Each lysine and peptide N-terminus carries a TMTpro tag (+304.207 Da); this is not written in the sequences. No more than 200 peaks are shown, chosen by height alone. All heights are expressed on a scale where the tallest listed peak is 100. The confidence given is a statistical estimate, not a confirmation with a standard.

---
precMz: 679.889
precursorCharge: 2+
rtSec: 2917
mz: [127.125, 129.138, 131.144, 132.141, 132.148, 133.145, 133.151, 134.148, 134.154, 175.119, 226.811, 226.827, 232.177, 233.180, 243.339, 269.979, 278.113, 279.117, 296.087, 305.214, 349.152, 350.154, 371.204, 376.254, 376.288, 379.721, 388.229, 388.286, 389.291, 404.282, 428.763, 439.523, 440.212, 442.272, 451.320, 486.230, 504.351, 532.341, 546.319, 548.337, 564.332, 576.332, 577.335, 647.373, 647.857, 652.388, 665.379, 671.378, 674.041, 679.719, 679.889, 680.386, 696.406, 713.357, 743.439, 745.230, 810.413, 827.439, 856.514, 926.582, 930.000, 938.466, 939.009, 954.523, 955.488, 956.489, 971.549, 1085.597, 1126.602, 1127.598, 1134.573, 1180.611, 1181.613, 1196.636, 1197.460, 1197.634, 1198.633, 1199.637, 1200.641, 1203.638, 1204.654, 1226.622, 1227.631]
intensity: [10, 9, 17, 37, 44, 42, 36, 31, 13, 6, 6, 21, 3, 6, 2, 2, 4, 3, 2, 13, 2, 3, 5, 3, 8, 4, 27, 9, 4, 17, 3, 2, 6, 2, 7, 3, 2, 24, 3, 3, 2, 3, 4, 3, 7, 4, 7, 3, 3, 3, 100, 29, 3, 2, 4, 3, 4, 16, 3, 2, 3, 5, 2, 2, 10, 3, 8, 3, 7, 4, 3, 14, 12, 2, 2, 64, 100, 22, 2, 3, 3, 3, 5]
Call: VQPNLDNVR - 99%
Formula: C52[13C]7H100N16[15N]2O18 | Calculated monoisotopic mass: 1357.7639 Da | Bond coverage: 7 of 8 | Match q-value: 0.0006 | Protein's organism: Bdellovibrio bacteriovorus
Peak labels: y_1 at 175.119 | y_3 at 388.229 | y_7 at 827.439 | y_8 at 955.488 | b_1 at 404.282 | b_2 at 532.341 | b_4 at 743.439 | b_5 at 856.514 | b_6 at 971.549 | b_7 at 1085.597 | y_3-NH3 at 371.204 | y_4-NH3 at 486.230 | y_6-NH3 at 713.357 | y_7-NH3 at 810.413 | y_8-NH3 at 938.466 | b_6-NH3 at 954.523 | a_1 at 376.288 | a_2 at 504.351 | precursor-NH3²⁺ at 671.378 | precursor²⁺ at 679.889 | int PNLD at 440.212 | intact tag at 305.214 | tag reporter at 127.125 | tag reporter at 129.138 | tag reporter at 131.144 | tag reporter at 132.141 | tag reporter at 132.148 | tag reporter at 133.145 | tag reporter at 133.151 | tag reporter at 134.148 | tag reporter at 134.154 | precursor²⁺ iso1 at 680.386 | y_8 iso1 at 956.489

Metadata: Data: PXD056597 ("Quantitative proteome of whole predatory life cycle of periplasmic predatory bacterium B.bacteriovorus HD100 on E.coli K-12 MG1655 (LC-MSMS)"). The sample derives from Bdellovibrio bacteriovorus HD100. Sample details: strain: HD100 and K-12 MG1655; material: cell pellet; genotype: wild type; medium: Ca/HEPES buffer. The protease used was trypsin. Mass spectrometer used: Orbitrap Fusion Lumos.